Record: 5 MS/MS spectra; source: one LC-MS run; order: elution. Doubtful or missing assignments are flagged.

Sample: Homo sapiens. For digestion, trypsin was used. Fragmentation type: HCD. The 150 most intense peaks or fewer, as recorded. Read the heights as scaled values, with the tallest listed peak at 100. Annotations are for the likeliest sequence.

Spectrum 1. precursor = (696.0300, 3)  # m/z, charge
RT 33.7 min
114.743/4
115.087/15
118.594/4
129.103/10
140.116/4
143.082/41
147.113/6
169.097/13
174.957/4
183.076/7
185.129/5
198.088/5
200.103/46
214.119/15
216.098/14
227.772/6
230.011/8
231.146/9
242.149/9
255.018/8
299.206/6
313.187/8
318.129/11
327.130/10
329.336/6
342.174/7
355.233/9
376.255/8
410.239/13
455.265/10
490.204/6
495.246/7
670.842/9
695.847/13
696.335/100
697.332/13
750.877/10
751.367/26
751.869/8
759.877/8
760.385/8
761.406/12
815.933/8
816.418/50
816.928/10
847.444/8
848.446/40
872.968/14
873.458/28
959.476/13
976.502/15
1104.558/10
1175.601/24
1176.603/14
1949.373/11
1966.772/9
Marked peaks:
- 147.11: y1 +K
- 376.26: y3 +TK
- 761.41: y7
- 848.45: y8 +S
- 976.50: y9 +Q
- 1104.56: y10 +Q
- 1175.60: y11 +A
- 759.88: y14++ +QSQ
- 816.42: y15++ +L
- 872.97: y16++ +L
- 143.08: b2 +AA
- 214.12: b3 +A
- 342.17: b4 +Q
- 455.27: b5 +L
- 129.10: y1-H2O
- 959.48: y9-NH3
- 750.88: y14-H2O++
- 751.37: y14-NH3++
- 115.09: a2
- 198.09: int. QS-H2O
- 200.10: int. AQ
- 216.10: int. QS
- 242.15: int. QL
- 313.19: int. AQL
- 355.23: int. QLL
- 751.87: y14-NH3++ iso1
- 760.39: y14++ iso1
- 1176.60: y11 iso1
Putative peptide: AAAQLLQSQAQQSGAQQ[Deamidated]TKK
Estimated probability: 55%
Lower-ranked matches: AAAQLLQSQAQQSGAQ[Deamidated]QTKK (35%)
These differ only in where the modification sits.

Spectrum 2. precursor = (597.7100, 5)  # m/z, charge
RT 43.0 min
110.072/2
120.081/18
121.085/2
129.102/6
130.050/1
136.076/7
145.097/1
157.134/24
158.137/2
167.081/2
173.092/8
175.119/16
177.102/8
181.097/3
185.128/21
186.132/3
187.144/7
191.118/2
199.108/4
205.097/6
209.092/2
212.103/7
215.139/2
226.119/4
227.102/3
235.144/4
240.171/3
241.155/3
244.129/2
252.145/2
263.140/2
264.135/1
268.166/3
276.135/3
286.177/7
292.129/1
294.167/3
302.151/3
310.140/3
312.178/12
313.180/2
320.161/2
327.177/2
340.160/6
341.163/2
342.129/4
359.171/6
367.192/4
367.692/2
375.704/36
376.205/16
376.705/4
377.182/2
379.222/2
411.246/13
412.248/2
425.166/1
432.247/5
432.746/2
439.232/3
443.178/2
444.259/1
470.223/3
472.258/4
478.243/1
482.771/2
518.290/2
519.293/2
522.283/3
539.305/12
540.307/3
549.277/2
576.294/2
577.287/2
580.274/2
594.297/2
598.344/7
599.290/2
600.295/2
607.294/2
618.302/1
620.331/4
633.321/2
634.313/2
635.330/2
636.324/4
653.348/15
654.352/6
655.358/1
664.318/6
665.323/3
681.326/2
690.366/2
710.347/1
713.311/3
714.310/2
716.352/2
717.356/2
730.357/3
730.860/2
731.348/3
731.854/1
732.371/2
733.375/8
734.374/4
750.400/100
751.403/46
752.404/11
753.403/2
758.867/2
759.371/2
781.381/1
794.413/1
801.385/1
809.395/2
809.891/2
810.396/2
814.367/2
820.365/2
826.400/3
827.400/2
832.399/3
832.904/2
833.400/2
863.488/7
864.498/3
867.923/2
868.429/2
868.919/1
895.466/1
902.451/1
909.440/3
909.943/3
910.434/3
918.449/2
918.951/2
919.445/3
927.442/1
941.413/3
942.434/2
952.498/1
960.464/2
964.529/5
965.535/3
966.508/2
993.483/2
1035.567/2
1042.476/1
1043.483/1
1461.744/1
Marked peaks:
- 175.12: y1 +R
- 312.18: y2 +H
- 411.25: y3 +V
- 539.31: y4 +Q
- 653.35: y5 +N
- 327.18: y5++
- 750.40: y6 +P
- 375.70: y6++
- 863.49: y7 +L
- 432.25: y7++
- 964.53: y8 +T
- 482.77: y8++
- 1035.57: y9 +A
- 518.29: y9++
- 620.33: y11++ +GF
- 185.13: b2 +LA
- 286.18: b3 +T
- 549.28: b14+++
- 294.17: y2-H2O
- 522.28: y4-NH3
- 636.32: y5-NH3
- 733.38: y6-NH3
- 367.19: y6-NH3++
- 268.17: b3-H2O
- 157.13: a2
- 145.10: int. AT-CO
- 173.09: int. AT
- 177.10: int. GF-CO
- 181.10: int. TP-H2O
- 187.14: int. TL-CO
- 199.11: int. TP
- 205.10: int. GF
- 209.09: int. PE-H2O
- 212.10: int. PN
- 215.14: int. TL
- 227.10: int. PE
- 235.14: int. YV-CO
- 244.13: int. DK
- 263.14: int. YV
- 264.14: int. QY-CO
- 276.14: int. GFA
- 292.13: int. QY
- 320.16: int. YVG
- 340.16: int. PNQ
- 342.13: int. PED
- 377.18: int. GFAT
- 439.23: int. PNQV
- 443.18: int. TPED
- 470.22: int. PEDK
- 519.29: int. KQYV
- 713.31: int. PEDKQD
- 110.07: imm H
- 120.08: imm F
- 136.08: imm Y
- 121.09: imm F iso1
- 158.14: a2 iso1
- 186.13: b2 iso1
- 313.18: y2 iso1
- 341.16: int. PNQ iso1
- 367.69: y6-NH3++ iso1
- 376.21: y6++ iso1
- 376.71: y6++ iso2
- 412.25: y3 iso1
- 432.75: y7++ iso1
- 540.31: y4 iso1
- 654.35: y5 iso1
- 655.36: y5 iso2
- 714.31: int. PEDKQD iso1
- 734.37: y6-NH3 iso1
- 751.40: y6 iso1
- 752.40: y6 iso2
- 753.40: y6 iso3
- 864.50: y7 iso1
- 965.54: y8 iso1
Putative peptide: LATPEDKQDIDKQYVGFATLPNQVHR via the M+1 peak
Estimated probability: 50%
Lower-ranked matches: LATPEDKQDIDKQ[Deamidated]YVGFATLPNQVHR (20%); LATPEDKQ[Deamidated]DIDKQYVGFATLPNQVHR (15%)

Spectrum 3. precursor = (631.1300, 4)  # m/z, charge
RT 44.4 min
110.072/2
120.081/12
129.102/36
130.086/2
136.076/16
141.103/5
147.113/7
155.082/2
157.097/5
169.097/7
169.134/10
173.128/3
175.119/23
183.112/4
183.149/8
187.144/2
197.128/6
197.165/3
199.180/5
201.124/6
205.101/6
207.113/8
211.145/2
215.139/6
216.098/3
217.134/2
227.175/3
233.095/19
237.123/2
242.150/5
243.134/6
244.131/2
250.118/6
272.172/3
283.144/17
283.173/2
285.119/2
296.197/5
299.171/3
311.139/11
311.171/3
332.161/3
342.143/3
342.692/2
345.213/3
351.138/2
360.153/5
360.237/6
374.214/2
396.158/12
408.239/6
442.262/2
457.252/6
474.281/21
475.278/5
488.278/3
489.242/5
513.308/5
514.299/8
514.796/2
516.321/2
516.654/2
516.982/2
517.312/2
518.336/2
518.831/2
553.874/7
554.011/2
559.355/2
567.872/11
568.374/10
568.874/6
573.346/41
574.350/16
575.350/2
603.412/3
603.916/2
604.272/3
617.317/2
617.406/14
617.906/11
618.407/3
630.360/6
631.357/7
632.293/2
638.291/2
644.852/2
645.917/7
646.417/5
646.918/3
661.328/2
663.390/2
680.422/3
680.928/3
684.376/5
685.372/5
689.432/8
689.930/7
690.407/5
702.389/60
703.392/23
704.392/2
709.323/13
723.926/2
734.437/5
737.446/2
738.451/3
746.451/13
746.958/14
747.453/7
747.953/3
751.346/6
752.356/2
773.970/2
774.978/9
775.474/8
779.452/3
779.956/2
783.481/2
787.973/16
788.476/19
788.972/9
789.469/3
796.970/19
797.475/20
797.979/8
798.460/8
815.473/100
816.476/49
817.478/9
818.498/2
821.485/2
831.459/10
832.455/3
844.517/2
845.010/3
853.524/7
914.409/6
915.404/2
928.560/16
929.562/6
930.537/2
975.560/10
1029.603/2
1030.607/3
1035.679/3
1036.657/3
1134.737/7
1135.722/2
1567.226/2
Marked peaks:
- 175.12: y1 +R
- 360.24: y3 +GK
- 474.28: y4 +N
- 573.35: y5 +V
- 702.39: y6 +E
- 815.47: y7 +I
- 408.24: y7++
- 928.56: y8 +I
- 1029.60: y9 +T
- 1035.68: b9
- 518.34: b9++
- 1134.74: b10 +V
- 567.87: b10++
- 617.41: b11++ +V
- 645.92: b12++ +G
- 689.43: b13++ +S
- 746.45: b14++ +N
- 796.97: b15++ +T
- 853.52: b16++ +I
- 457.25: y4-NH3
- 684.38: y6-H2O
- 685.37: y6-NH3
- 342.69: y6-H2O++
- 559.36: b10-NH3++
- 680.42: b13-H2O++
- 737.45: b14-H2O++
- 787.97: b15-H2O++
- 844.52: b16-H2O++
- 845.01: b16-NH3++
- 129.10: int. VG-CO
- 157.10: int. VG
- 183.15: int. LP-CO
- 187.14: int. TI-CO
- 197.13: int. TI-H2O
- 199.18: int. II-CO
- 211.15: int. LP
- 215.14: int. TI
- 216.10: int. NT
- 227.18: int. II
- 243.13: int. IE
- 244.13: int. KD
- 360.15: int. GSNT
- 568.37: b10++ iso1
- 568.87: b10++ iso2
- 574.35: y5 iso1
- 575.35: y5 iso2
- 617.91: b11++ iso1
- 618.41: b11++ iso2
- 646.42: b12++ iso1
- 646.92: b12++ iso2
- 680.93: b13-H2O++ iso1
- 689.93: b13++ iso1
- 703.39: y6 iso1
- 704.39: y6 iso2
- 746.96: b14++ iso1
- 747.45: b14++ iso2
- 747.95: b14++ iso3
- 788.48: b15-H2O++ iso1
- 788.97: b15-H2O++ iso2
- 789.47: b15-H2O++ iso3
- 797.48: b15++ iso1
- 797.98: b15++ iso2
- 816.48: y7 iso1
- 817.48: y7 iso2
- 929.56: y8 iso1
- 1030.61: y9 iso1
Putative peptide: KIKDRLPLAVVGSNTIIEVNGKR via the M+1 peak
Estimated probability: 90%
Intensity explained: 65%
Order not fixed by the main ion series: K1-A9, G21-K22

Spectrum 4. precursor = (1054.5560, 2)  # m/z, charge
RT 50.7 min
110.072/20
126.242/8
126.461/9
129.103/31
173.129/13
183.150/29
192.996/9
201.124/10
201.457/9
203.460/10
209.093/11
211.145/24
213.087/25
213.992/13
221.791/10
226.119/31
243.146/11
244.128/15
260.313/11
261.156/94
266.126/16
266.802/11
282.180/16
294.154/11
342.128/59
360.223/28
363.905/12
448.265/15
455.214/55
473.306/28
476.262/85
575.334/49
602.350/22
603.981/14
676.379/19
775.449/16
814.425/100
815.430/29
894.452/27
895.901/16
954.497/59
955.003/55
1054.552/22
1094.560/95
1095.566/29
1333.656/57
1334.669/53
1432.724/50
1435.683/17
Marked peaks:
- 261.16: y2 +NK
- 360.22: y3 +V
- 473.31: y4 +L
- 602.35: y5 +Q[Deamidated]
- 814.43: y7 +PD
- 1333.66: y12
- 1432.72: y13 +V
- 954.50: y18++
- 201.12: b2 +TV
- 676.38: b7
- 775.45: b8 +V
- 1094.56: b11 +GFD
- 129.10: y1-H2O
- 243.15: y2-H2O
- 244.13: y2-NH3
- 173.13: a2
- 1054.55: parent++
- 183.15: int. PL-CO
- 211.15: int. PL
- 213.09: int. PD
- 266.13: int. AGH
- 282.18: int. PLA
- 294.15: int. GHV
- 342.13: int. PDQ[Deamidated]
- 455.21: int. LPDQ[Deamidated]
- 476.26: int. PLAGH
- 110.07: imm H
- 815.43: y7 iso1
- 955.00: y18++ iso1
- 1095.57: b11 iso1
- 1334.67: y12 iso1
Putative peptide: TVPLAGHVGFDSLPDQ[Deamidated]LVNK
Estimated probability: 90%
Intensity explained: 81%
Order not fixed by the main ion series: T1-V2, P3-H7, G9-D11, S12-L13, P14-D15, N19-K20

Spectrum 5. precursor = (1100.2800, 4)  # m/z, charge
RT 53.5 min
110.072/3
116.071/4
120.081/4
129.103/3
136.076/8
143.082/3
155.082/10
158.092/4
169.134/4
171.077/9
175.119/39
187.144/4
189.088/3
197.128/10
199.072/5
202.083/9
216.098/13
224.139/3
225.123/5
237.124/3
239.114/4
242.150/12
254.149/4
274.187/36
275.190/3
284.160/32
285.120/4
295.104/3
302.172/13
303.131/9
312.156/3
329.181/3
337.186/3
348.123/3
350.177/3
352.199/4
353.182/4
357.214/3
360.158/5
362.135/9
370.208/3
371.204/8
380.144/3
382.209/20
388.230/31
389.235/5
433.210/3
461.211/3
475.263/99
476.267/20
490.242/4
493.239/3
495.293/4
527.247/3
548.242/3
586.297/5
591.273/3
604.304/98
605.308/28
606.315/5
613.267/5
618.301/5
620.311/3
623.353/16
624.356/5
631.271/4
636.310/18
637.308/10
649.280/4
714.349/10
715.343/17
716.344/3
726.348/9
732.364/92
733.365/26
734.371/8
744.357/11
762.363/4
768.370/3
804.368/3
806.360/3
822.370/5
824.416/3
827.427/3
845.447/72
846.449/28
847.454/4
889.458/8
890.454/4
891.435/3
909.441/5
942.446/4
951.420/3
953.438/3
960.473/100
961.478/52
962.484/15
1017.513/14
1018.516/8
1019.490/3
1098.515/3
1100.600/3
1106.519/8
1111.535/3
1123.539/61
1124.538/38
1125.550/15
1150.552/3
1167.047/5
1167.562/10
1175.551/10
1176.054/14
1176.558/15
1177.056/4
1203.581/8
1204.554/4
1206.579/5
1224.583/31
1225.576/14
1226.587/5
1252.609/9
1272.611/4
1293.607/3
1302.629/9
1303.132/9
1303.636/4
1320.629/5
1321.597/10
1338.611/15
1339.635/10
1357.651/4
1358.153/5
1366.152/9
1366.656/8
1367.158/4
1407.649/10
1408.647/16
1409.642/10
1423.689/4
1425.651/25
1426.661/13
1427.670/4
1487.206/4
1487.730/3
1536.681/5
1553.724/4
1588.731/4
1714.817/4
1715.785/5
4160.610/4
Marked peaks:
- 175.12: y1 +R
- 274.19: y2 +V
- 388.23: y3 +N
- 475.26: y4 +S
- 604.30: y5 +E
- 732.36: y6 +Q
- 845.45: y7 +L
- 960.47: y8 +D
- 1123.54: y9 +Y
- 1224.58: y10 +T
- 1338.61: y11 +N
- 1425.65: y12 +S
- 1553.72: y13 +Q
- 189.09: b2 +ST
- 302.17: b3 +L
- 433.21: b4 +M
- 548.24: b5 +D
- 649.28: b6 +T
- 762.36: b7 +L
- 909.44: b8 +F
- 1252.61: b11 +NTK
- 1714.82: b15
- 1111.54: b20++
- 1175.55: b21++ +Q
- 1366.15: b25++
- 158.09: y1-NH3
- 371.20: y3-NH3
- 586.30: y5-H2O
- 714.35: y6-H2O
- 715.34: y6-NH3
- 827.43: y7-H2O
- 1206.58: y10-H2O
- 1320.63: y11-H2O
- 1321.60: y11-NH3
- 1407.65: y12-H2O
- 1408.65: y12-NH3
- 1536.68: y13-NH3
- 768.37: y13-H2O++
- 171.08: b2-H2O
- 284.16: b3-H2O
- 631.27: b6-H2O
- 744.36: b7-H2O
- 891.44: b8-H2O
- 1106.52: b10-H2O
- 618.30: b11-NH3++
- 1167.05: b21-NH3++
- 1357.65: b25-NH3++
- 734.37: a7
- 155.08: int. PG
- 202.08: int. SN
- 216.10: int. NT
- 239.11: int. TH
- 242.15: int. QL
- 254.15: int. PGV
- 285.12: int. SNT-H2O
- 303.13: int. SNT
- 329.18: int. LQS
- 348.12: int. MDT
- 360.16: int. LMD
- 362.14: int. TYD-H2O
- 370.21: int. QLQ
- 380.14: int. TYD
- 382.21: int. QPGV
- 495.29: int. PGVQL
- 623.35: int. PGVQLQ
- 636.31: int. PATHTQ
- 110.07: imm H
- 120.08: imm F
- 136.08: imm Y
- 275.19: y2 iso1
- 389.24: y3 iso1
- 476.27: y4 iso1
- 605.31: y5 iso1
- 606.32: y5 iso2
- 624.36: int. PGVQLQ iso1
- 637.31: int. PATHTQ iso1
- 716.34: y6-NH3 iso1
- 733.37: y6 iso1
- 846.45: y7 iso1
- 847.45: y7 iso2
- 961.48: y8 iso1
- 962.48: y8 iso2
- 1124.54: y9 iso1
- 1125.55: y9 iso2
- 1176.05: b21++ iso1
- 1176.56: b21++ iso2
- 1177.06: b21++ iso3
- 1225.58: y10 iso1
- 1226.59: y10 iso2
- 1358.15: b25-NH3++ iso1
- 1366.66: b25++ iso1
- 1367.16: b25++ iso2
- 1409.64: y12-NH3 iso1
- 1426.66: y12 iso1
- 1427.67: y12 iso2
Putative peptide: STLMDTLFNTKFEGEPATHTQPGVQLQSNTYDLQESNVR via the M+1 peak
Estimated probability: 85%
Lower-ranked matches: none of these (15%)
Intensity explained: 85%
Order not fixed by the main ion series: S1-T2, N9-K11, F12-E15, P16-T20, P22-Q25